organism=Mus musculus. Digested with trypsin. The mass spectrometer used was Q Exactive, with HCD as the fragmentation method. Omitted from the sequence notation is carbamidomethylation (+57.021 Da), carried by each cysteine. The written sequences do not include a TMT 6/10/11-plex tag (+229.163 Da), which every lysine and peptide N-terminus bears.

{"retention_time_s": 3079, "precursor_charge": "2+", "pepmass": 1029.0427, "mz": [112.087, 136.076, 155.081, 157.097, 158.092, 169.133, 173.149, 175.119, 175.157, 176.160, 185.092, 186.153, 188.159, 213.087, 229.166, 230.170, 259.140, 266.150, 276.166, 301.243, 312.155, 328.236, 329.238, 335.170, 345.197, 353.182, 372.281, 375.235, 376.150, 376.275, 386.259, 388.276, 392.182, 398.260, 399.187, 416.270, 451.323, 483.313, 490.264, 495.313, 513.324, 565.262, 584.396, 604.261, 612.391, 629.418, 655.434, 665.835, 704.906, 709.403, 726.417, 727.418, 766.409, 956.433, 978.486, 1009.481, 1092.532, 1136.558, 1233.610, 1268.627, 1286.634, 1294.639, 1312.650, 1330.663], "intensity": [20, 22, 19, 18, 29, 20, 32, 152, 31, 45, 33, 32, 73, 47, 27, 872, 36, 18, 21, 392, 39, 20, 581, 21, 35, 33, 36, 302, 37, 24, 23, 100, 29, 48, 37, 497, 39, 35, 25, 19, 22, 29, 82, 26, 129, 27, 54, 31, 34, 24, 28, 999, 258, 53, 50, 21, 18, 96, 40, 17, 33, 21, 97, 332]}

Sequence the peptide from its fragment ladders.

Precursor record: m/z 1029.0427 | charge 2+ | neutral mass 2056.071 Da.

In the y series, reading runs from the C-terminus and begins at water plus a proton (19.018):
y1 175.119: +156.101 = R
y2 276.166: +101.047 = T
y3 375.235: +99.069 = V
y4 490.264: +115.029 = D
y6 766.409: +276.145 = possibly L/I + Y (order not shown)
y8 978.486: +212.077 = possibly D + P (order not shown)
y10 1136.558: +158.072 = possibly A + S, or G + T (order not shown)
y11 1233.610: +97.052 = P
y12 1330.663: +97.053 = P
Difference between MH+ and the last y ion: 726.42 = a gap (residues unknown)

b ions in order from the N-terminus, measured from a proton (1.007):
b1 329.238: +328.231 = V with the terminal +229.16
b2 416.270: +87.032 = S
b3 513.324: +97.054 = P
b4 612.391: +99.067 = V
b5 727.418: +115.027 = D

What the steps support is VSPVDPP[158.072][212.077][276.145]DVTR; they leave the rest open.

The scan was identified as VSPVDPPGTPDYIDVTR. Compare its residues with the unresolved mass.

158.072 Da is GT, whose residues add up to 158.069.
212.077 Da is PD, whose residues add up to 212.080.
276.145 Da is YI, whose residues add up to 276.147.
The peptide's calculated mass is 2056.068 Da.

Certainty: confident, 99%
Identified fragments: imm R-NH3 = 112.087, imm Y = 136.076, int(PG) = 155.081, int(SP-CO) = 157.097, y1-NH3 = 158.092, y1 = 175.119, int(SP) = 185.092, int(DP) = 213.087, tag ion = 230.170, y2-NH3 = 259.140, y2 = 276.166, a1 = 301.243, int(PVD) = 312.155, b1 = 329.238, int(PPGT) = 353.182, y3 = 375.235, int(PDY) = 376.150, a2 = 388.276, int(DYI) = 392.182, b2-H2O = 398.260, int(SPVD) = 399.187, b2 = 416.270, y4 = 490.264, b3-H2O = 495.313, b3 = 513.324, int(PPGTPD) = 565.262, a4 = 584.396, int(PDYID) = 604.261, b4 = 612.391, y12++ = 665.835, b5-H2O = 709.403, b5 = 727.418, y6 = 766.409, y8 = 978.486, y10 = 1136.558, y11 = 1233.610, y12-H2O = 1312.650, y12 = 1330.663